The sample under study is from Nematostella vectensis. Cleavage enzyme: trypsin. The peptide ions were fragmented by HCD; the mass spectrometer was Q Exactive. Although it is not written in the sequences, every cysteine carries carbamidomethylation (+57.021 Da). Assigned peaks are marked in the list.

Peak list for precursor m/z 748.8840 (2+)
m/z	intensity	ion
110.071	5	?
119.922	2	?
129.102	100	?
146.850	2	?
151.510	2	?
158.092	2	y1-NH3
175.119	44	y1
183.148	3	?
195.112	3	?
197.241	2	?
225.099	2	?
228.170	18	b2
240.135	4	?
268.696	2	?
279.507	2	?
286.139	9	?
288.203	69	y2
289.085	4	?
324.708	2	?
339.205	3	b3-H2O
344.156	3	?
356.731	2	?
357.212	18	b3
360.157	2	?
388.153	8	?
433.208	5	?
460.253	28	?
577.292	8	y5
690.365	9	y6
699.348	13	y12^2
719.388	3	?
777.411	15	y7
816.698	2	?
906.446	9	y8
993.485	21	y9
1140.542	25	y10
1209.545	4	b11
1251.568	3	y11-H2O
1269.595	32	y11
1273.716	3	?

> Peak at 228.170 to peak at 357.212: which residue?
The interval measures 129.042 and matches glutamate (E), residue mass 129.043.

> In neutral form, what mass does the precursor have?
1495.753 Da, where the mass equals 2 times (m/z − 1.00728).

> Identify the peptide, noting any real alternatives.
VKEFSESLSSDIR (0.99)

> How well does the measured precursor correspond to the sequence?
Computed m/z 748.8832, giving +1.1 ppm error.